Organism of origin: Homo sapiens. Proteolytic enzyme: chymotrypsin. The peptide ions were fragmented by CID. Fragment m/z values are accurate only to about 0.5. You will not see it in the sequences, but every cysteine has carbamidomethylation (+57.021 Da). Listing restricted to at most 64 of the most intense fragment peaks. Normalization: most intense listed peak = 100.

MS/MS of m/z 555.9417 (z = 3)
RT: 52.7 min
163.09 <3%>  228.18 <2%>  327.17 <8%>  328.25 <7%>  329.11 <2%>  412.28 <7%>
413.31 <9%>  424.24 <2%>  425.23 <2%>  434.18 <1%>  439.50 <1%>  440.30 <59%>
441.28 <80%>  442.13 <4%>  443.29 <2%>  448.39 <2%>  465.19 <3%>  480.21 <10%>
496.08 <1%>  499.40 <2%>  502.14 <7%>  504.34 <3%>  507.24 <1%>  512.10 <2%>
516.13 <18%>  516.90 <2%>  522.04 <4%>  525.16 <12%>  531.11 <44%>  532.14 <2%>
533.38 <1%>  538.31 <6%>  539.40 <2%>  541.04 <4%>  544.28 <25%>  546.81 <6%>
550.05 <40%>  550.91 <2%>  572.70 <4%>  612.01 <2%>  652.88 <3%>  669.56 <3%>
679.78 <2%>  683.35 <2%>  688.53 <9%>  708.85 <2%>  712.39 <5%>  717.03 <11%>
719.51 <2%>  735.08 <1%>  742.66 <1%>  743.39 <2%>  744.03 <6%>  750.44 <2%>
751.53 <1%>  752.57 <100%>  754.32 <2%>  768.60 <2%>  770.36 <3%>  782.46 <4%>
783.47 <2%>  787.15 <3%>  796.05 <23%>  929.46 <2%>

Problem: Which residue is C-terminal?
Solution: That is glycine (G).

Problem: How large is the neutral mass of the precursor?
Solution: The expression (m/z − 1.00728) × 3 evaluates to 1664.803 Da.

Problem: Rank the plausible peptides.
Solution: WGTKIKDAMICAGASG, 0.99

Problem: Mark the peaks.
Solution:
y2 163.09
b3-H2O 327.17
y13(3+) 441.28
b9(2+) 516.13
b15-H2O(3+) 525.16
b15(3+) 531.11
y11(2+) 541.04
prec-H2O(3+) 550.05
b12(2+) 688.53
b13(2+) 717.03
b14(2+) 752.57
b15(2+) 796.05

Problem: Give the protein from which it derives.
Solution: Chymotrypsinogen A (P00766, Bos taurus), residues 172 to 187.